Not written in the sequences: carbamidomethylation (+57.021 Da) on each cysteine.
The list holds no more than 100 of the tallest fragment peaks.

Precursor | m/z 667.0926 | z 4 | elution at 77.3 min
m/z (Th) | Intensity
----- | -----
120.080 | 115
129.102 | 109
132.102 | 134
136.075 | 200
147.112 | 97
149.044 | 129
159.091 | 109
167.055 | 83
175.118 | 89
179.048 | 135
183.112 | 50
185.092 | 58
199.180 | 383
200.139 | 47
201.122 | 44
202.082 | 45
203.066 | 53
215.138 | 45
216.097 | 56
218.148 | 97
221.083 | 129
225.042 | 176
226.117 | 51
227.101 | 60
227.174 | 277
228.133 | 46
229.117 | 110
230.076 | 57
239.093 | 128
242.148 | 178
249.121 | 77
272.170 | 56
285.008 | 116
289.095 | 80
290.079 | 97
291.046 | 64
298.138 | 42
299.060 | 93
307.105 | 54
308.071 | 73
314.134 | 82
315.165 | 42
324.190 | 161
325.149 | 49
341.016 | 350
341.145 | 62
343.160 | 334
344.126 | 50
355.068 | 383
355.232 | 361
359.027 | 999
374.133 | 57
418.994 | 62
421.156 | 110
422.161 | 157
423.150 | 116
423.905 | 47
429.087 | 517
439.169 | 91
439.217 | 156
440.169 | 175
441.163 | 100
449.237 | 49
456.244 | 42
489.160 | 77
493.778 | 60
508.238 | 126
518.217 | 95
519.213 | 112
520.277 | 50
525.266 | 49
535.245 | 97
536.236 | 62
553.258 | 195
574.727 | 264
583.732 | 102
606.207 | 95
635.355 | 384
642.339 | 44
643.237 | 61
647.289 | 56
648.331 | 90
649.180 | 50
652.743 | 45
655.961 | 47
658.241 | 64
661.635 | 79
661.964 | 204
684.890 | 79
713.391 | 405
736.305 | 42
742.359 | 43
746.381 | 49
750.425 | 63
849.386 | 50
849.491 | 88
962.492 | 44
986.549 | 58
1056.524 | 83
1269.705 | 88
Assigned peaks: [(175.118, "y1 +R"), (272.170, "y2 +P"), (750.425, "y6"), (849.491, "y7 +V"), (986.549, "y8 +H"), (493.778, "y8^2+"), (1269.705, "y11 +PSV"), (635.355, "y11^2+"), (423.905, "y11^3+"), (684.890, "y12^2+ +V"), (746.381, "y20^3+"), (227.174, "b2 +LL"), (742.359, "b7"), (324.190, "b3-H2O"), (199.180, "a2")]
Possible peptides: {"LLDSPESPQDSQVPSVHVEVHLPR": "90%"}
Mods: none; Formula: C116H185N33O39; Monoisotopic mass: 2664.3507 Da; Mass error: -3.5 ppm; Bond coverage: 10 of 23; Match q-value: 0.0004; Observed mass: 2664.341 Da; Specificity: one end was not made by the enzyme

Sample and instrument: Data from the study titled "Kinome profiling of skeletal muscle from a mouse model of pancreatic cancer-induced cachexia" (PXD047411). The sample analysed here came from Mus musculus. The study examines how pancreatic cancer-induced cachexia changes the active kinome of skeletal muscle. Mice received orthotopic pancreatic cancer cells or a sham surgery. Quadriceps muscle was collected when tumour-bearing mice showed cachexia and was profiled by kinase inhibitor bead enrichment and LC-MS/MS. Experimental condition: strain: C57BL/6J; material: quadriceps muscle; extract: multiplexed kinase inhibitor bead enrichment. Proteolysis was carried out with trypsin. The mass spectrometer used was Q Exactive HF, with HCD as the fragmentation method.